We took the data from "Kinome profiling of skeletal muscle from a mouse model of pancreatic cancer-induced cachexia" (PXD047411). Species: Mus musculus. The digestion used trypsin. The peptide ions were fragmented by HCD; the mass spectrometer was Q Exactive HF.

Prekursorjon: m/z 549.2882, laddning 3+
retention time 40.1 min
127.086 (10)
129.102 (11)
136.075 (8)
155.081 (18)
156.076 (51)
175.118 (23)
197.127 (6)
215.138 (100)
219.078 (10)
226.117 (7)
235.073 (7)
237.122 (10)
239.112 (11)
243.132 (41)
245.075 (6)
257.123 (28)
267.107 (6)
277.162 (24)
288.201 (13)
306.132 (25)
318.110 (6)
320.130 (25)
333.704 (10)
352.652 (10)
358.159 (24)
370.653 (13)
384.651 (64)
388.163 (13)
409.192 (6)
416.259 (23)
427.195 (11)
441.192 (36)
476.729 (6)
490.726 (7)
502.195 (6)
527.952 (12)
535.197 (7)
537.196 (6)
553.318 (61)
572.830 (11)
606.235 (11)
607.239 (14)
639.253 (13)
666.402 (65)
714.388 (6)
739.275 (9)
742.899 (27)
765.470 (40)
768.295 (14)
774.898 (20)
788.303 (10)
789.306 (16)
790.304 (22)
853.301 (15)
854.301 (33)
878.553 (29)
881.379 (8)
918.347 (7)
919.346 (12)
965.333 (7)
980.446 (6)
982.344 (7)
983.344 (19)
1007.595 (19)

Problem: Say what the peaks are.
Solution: 175.118 is y1 +R; 288.201 is y2 +L; 416.259 is y3 +Q; 553.318 is y4 +H; 277.162 is y4^2+; 666.402 is y5 +L; 333.704 is y5^2+; 765.470 is y6 +V; 878.553 is y7 +L; 1007.595 is y8 +E; 572.830 is y9^2+ +H; 774.898 is y13^2+; 155.081 is b2 +PG; 226.117 is b3 +A; 502.195 is b5 +M(+15.99)E; 639.253 is b6 +H; 320.130 is b6^2+; 768.295 is b7 +E; 384.651 is b7^2+; 881.379 is b8 +L; 441.192 is b8^2+; 980.446 is b9 +V; 490.726 is b9^2+; 742.899 is y13-CH4SO^2+; 127.086 is a2; 527.952 is prec-CH4SO^3+; 215.138 is internal EL-CO; 219.078 is internal AM(+15.99); 239.112 is internal EH-CO; 243.132 is internal EL; 267.107 is internal EH

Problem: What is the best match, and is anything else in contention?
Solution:
#1 PGAM(+15.99)EHELVLHQLR, probability 0.99

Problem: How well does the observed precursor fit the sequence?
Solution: Theoretical m/z = 549.2875, thus error = +1.3 ppm.

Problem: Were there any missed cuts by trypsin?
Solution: No missed sites.